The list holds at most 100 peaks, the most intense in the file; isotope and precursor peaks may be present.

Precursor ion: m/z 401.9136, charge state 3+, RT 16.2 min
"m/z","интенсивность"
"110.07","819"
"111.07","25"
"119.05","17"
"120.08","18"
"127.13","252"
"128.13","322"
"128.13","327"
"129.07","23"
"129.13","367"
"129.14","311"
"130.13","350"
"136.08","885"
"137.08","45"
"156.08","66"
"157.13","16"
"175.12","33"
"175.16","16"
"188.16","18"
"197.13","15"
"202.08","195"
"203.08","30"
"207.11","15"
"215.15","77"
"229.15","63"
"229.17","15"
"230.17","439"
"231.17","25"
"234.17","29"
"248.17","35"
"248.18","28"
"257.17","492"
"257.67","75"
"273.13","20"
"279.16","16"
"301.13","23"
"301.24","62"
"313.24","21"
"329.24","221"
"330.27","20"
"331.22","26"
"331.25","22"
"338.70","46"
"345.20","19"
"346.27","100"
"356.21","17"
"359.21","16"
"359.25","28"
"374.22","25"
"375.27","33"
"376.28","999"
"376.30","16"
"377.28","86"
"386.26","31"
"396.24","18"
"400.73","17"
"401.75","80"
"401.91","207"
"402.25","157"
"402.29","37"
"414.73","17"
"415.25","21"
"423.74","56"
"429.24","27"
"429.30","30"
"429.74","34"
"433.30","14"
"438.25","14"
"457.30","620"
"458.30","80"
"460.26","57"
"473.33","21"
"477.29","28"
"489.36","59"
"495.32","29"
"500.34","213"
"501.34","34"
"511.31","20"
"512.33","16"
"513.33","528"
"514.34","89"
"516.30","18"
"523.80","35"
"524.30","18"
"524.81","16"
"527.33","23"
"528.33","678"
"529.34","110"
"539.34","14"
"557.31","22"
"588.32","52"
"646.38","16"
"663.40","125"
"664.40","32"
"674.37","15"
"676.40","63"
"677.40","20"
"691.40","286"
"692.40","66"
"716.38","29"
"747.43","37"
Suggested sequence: [TMT6plex]-GVAAHYK[TMT6plex] (75%); or [TMT6plex]-VGAAHYK[TMT6plex] (10%)
Two adjacent residues could be the other way round.
Fragment assignments for the leading candidate: 110.07 imm H, 111.07 imm H isotope, 127.13 reporter, 128.13 reporter, 128.13 reporter, 129.13 reporter, 129.14 reporter, 130.13 reporter, 136.08 imm Y, 137.08 imm Y isotope, 230.17 cleaved tag, 231.17 cleaved tag isotope, 273.13 int HY-CO, 301.13 int HY, 338.70 y3 2+, 359.25 y1-NH3, 374.22 y4 2+, 376.28 y1, 377.28 y1 isotope, 386.26 b2, 396.24 p-NH3 3+, 401.91 p 3+, 402.25 p 3+ isotope, 414.73 b6 2+, 429.30 a3, 457.30 b3, 458.30 b3 isotope, 500.34 a4, 501.34 a4 isotope, 528.33 b4, 529.34 b4 isotope, 539.34 y2, 676.40 y3, 677.40 y3 isotope, 747.43 y4

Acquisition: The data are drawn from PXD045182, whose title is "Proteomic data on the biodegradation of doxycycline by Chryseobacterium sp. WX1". Species: Chryseobacterium sp. P567. Sample details: strain: WX1; material: cells; time: 24 h; medium: doxycycline degradation medium. Proteolysis: trypsin. Spectra were recorded on Orbitrap Exploris 480 using HCD fragmentation.